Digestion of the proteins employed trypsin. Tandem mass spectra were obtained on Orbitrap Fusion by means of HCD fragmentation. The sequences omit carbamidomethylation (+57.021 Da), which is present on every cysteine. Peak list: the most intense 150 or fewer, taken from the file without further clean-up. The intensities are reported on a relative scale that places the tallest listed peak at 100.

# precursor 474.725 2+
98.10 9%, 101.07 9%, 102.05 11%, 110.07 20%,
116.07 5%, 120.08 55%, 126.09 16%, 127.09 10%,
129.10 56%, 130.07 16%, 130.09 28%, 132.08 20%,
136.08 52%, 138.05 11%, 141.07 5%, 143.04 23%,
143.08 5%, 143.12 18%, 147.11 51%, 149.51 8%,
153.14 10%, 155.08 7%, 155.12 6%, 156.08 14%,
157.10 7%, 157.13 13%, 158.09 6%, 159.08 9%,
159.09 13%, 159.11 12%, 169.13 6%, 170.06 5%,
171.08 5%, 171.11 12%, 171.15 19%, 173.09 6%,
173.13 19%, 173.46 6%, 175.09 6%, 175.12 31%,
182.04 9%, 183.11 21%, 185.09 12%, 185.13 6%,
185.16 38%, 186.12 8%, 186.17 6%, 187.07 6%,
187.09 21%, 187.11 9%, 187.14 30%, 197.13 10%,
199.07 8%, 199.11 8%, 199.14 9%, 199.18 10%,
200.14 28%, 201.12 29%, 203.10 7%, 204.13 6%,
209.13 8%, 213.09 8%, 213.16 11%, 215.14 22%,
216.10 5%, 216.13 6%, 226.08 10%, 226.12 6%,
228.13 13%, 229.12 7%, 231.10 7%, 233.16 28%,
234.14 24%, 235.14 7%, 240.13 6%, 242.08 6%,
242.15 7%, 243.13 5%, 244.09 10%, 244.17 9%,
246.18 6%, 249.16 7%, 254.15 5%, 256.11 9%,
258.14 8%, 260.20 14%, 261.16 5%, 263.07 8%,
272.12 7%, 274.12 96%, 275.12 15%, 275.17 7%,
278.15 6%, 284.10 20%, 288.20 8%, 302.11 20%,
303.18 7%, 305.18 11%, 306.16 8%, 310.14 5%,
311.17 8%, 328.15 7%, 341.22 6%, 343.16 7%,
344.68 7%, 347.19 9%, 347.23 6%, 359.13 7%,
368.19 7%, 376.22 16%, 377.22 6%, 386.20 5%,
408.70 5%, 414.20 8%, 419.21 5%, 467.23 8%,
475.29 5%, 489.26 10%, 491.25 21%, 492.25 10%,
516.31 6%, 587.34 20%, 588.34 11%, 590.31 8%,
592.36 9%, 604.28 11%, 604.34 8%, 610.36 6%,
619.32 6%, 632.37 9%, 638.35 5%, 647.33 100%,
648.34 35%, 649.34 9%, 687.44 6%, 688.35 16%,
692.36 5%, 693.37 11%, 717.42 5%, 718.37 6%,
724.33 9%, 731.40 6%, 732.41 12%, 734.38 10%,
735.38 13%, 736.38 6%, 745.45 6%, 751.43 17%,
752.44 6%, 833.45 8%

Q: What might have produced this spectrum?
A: DWGVDAASK (prob. 99%)

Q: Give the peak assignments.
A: 129.10 -> y1-H2O | 130.09 -> y1-NH3 | 147.11 -> y1 | 159.09 -> W immonium | 216.13 -> y2-H2O | 234.14 -> y2 | 272.12 -> internal GVD | 274.12 -> a2 | 275.12 -> a2 isotope | 284.10 -> b2-H2O | 302.11 -> b2 | 305.18 -> y3 | 343.16 -> internal GVDA | 359.13 -> b3 | 376.22 -> y4 | 377.22 -> y4 isotope | 408.70 -> y8-NH3^2+ | 491.25 -> y5 | 492.25 -> y5 isotope | 590.31 -> y6 | 647.33 -> y7 | 648.34 -> y7 isotope | 649.34 -> y7 2nd isotope